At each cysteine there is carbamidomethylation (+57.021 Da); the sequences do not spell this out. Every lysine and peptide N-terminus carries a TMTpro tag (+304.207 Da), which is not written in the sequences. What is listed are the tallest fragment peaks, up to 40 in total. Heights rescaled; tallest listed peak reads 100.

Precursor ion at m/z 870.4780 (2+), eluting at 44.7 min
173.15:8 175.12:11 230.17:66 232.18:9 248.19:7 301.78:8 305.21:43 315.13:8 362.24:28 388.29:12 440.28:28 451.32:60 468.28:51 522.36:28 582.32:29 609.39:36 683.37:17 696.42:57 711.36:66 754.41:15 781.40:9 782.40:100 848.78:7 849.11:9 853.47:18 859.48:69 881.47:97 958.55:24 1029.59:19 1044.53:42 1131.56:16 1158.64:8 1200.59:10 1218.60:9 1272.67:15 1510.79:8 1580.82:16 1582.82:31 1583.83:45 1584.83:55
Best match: YNEAVYSSAK [confident]
Mods: only the fixed ones | Formula: C66[13C]14H124N14[15N]4O24 | Monoisotopic mass: 1738.9387 Da | Intensity explained: 72% | Cleavages seen: 9 of 9 | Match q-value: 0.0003 | Protein: UPF0603 protein At1g54780, chloroplastic (At1g54780, Q9ZVL6) | Taxon: Arabidopsis thaliana | Residues whose order the peaks leave open: none
Peak identities: 305.21 -> tag ion, 315.13 -> int(NEA), 440.28 -> a1, 451.32 -> y1, 468.28 -> b1, 522.36 -> y2, 582.32 -> b2, 609.39 -> y3, 683.37 -> a3, 696.42 -> y4, 711.36 -> b3, 754.41 -> a4, 782.40 -> b4, 853.47 -> a5, 859.48 -> y5, 881.47 -> b5, 958.55 -> y6, 1029.59 -> y7, 1044.53 -> b6, 1131.56 -> b7, 1158.64 -> y8, 1200.59 -> b8-18, 1218.60 -> b8, 1272.67 -> y9

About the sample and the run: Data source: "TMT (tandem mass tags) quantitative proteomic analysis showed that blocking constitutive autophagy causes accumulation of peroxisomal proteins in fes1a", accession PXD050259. The sample was obtained from Arabidopsis thaliana. Recorded for this sample: material: seedlings; medium: MS solid medium. The digest was prepared with trypsin. The instrument was Q Exactive HF, and the fragmentation method was HCD.